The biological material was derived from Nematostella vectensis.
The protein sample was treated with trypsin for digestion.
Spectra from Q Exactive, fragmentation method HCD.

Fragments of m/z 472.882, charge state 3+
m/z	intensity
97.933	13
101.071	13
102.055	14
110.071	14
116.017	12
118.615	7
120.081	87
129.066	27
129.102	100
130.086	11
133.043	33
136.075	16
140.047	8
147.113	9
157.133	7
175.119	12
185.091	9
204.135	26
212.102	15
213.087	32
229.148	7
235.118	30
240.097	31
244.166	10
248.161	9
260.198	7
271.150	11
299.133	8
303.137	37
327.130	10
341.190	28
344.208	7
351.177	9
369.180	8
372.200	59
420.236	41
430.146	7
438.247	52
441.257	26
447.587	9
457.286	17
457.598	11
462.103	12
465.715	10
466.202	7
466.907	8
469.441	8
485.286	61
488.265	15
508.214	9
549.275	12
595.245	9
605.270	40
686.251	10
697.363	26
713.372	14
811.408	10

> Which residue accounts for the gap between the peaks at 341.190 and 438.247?
Subtraction gives 97.057, which matches the residue mass of proline (P) (97.053).

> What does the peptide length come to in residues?
A total of 12 residues.

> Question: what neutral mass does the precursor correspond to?
1415.624 Da, the result of (m/z minus 1.00728) times 3.

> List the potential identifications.
QQETGC[+57.0215]FQPHGK (firm)

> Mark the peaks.
m/z 147.11: y1
m/z 204.14: y2
m/z 341.19: y3
m/z 438.25: y4
m/z 713.37: y6
m/z 465.72: y8(2+)
m/z 129.10: y1-H2O
m/z 130.09: y1-NH3
m/z 420.24: y4-H2O
m/z 549.28: y5-NH3
m/z 240.10: b2-NH3
m/z 686.25: b6-H2O
m/z 101.07: a1
m/z 102.06: imm. E
m/z 110.07: imm. H
m/z 120.08: imm. F
m/z 133.04: imm. C(cam)

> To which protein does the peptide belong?
Alpha-macroglobulin receptor-binding domain-containing protein (NEMVEDRAFT_v1g11150, A7SSB9), residues 171 to 182; it is shared, with other genes numbering 1.